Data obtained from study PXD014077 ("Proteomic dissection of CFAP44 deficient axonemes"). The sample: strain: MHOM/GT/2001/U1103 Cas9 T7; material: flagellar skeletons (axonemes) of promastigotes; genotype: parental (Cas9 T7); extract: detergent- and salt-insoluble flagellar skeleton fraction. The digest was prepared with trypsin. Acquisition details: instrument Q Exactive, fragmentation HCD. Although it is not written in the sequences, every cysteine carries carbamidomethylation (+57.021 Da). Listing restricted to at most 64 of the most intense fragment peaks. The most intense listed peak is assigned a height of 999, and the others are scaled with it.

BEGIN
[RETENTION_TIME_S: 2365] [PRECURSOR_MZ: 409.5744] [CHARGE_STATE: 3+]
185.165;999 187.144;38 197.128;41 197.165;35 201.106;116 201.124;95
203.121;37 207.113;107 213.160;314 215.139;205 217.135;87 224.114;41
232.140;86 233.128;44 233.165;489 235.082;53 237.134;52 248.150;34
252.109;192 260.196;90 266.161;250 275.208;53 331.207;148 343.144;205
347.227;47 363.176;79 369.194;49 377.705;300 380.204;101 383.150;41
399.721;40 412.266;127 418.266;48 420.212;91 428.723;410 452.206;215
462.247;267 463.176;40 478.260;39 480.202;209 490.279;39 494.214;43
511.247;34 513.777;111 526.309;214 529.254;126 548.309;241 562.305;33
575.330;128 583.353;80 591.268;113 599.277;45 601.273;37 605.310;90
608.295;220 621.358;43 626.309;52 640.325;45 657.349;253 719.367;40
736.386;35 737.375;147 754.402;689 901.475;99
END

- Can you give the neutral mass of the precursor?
  1225.701 Da, obtained as 3 × (m/z − 1.00728).

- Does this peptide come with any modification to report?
  No modifications to list.

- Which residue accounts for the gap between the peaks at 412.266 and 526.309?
  With a residue mass of 114.043, asparagine (N) matches the gap of 114.043.

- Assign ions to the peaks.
  275.208 -> y2; 412.266 -> y3; 526.309 -> y4; 657.349 -> y5; 754.402 -> y6; 377.705 -> y6^2; 901.475 -> y7; 213.160 -> b2; 640.325 -> y5-17; 737.375 -> y6-17; 369.194 -> y6-17^2; 185.165 -> a2; 343.144 -> PMN internal; 380.204 -> NHK internal; 383.150 -> MNH internal; 480.202 -> PMNH internal; 511.247 -> MNHK internal; 608.295 -> PMNHK internal

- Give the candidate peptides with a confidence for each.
  LVLFPMNHKK
Probability: 99%

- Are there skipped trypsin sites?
  1, namely after K9.